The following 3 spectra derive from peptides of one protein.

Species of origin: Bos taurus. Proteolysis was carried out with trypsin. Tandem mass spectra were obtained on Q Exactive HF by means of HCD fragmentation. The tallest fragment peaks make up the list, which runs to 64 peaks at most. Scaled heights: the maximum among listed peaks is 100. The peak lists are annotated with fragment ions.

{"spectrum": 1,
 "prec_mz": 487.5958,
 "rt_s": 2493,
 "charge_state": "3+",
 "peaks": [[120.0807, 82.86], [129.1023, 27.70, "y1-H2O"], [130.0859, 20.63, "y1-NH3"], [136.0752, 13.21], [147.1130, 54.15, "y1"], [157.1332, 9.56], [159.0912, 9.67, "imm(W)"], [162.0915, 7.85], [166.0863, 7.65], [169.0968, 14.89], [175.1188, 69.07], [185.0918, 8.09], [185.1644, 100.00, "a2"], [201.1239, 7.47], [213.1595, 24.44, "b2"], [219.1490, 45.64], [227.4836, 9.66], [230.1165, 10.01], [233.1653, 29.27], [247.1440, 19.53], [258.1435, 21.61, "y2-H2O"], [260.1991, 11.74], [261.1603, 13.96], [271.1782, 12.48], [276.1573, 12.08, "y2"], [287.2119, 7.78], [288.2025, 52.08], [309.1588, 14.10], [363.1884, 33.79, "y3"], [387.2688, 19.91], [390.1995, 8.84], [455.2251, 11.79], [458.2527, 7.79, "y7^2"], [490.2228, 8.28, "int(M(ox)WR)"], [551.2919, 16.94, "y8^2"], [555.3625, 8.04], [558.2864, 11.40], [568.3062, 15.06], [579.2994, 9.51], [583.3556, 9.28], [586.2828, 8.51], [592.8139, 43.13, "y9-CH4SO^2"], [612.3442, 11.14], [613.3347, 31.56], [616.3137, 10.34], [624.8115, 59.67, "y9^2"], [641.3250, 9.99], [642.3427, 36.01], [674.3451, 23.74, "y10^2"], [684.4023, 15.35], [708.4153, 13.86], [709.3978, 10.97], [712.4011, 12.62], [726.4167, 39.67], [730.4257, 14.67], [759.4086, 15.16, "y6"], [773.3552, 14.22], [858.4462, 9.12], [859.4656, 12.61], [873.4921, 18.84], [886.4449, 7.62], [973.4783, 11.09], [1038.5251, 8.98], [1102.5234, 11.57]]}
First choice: LVM(ox)WRPWISEK [99%]

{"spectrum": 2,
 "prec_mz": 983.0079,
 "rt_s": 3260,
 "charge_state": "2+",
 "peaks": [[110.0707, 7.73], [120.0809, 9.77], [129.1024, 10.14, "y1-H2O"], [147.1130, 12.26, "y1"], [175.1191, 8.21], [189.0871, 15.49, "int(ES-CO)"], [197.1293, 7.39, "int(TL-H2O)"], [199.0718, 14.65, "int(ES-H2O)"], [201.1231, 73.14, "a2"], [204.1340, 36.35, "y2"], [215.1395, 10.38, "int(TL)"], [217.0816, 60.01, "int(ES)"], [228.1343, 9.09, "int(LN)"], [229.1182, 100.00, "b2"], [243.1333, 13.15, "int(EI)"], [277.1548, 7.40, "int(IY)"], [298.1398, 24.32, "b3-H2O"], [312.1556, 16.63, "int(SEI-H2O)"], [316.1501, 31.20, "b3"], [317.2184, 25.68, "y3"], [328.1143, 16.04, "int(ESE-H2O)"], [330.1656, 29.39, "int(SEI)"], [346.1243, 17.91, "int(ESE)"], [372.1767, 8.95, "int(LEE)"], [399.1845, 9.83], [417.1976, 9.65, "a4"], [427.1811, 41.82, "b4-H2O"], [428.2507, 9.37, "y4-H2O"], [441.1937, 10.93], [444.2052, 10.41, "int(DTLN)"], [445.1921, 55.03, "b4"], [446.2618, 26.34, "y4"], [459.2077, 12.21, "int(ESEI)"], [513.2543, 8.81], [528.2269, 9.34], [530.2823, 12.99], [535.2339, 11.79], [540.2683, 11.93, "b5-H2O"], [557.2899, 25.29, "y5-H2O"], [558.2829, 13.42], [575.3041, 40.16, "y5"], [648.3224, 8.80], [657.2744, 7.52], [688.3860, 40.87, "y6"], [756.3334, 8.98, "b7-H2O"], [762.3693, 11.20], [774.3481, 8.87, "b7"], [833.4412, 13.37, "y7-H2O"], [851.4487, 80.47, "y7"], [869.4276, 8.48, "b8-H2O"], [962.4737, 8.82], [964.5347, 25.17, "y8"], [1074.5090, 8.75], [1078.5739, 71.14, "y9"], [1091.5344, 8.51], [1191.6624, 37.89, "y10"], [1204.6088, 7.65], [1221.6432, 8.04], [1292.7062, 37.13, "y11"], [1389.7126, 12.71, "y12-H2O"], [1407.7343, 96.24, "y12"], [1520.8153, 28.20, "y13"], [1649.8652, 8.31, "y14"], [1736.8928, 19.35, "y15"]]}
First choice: VESEIDTLNIYLEELGK [99%]

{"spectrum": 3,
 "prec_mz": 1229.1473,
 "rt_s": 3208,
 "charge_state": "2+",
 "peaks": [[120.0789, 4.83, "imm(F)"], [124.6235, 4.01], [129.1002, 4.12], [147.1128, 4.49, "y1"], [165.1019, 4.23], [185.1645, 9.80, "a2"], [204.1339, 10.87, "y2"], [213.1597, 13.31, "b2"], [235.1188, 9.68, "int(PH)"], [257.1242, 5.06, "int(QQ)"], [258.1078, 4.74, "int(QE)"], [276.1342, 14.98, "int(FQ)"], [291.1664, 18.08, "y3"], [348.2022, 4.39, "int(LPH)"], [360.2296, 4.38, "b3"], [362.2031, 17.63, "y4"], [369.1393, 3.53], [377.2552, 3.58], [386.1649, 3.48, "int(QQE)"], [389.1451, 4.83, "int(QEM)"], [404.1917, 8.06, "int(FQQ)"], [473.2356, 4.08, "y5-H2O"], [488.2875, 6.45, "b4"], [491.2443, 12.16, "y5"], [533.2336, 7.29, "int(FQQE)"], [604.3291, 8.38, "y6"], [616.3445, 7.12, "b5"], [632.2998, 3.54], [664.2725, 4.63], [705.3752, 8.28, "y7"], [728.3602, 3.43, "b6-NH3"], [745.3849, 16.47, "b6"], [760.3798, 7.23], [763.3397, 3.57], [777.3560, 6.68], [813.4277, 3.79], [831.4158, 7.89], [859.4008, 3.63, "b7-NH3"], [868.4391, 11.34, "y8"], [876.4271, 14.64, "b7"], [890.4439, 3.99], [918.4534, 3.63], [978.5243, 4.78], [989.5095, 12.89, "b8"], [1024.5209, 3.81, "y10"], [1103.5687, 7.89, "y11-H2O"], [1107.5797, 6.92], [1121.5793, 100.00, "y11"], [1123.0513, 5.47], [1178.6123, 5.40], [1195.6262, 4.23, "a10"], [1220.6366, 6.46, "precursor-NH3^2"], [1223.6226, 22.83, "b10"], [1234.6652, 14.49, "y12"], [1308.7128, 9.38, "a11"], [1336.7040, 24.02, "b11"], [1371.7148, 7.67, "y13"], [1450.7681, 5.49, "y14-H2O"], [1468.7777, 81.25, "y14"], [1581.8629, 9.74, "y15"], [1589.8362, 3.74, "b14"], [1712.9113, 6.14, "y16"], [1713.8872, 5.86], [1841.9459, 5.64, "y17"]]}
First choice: LVFQQEMLPHIPGVYTLEASGK [99%]

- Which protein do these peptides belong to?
  Alpha-2-macroglobulin like 1 (A2ML1, F1MB32).

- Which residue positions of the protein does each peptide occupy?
  LVMWRPWISEK (659-669), LVFQQEMLPHIPGVYTLEASGK (1288-1309), VESEIDTLNIYLEELGK (1398-1414).

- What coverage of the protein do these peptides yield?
  50 of 1458 residues, which is 3%.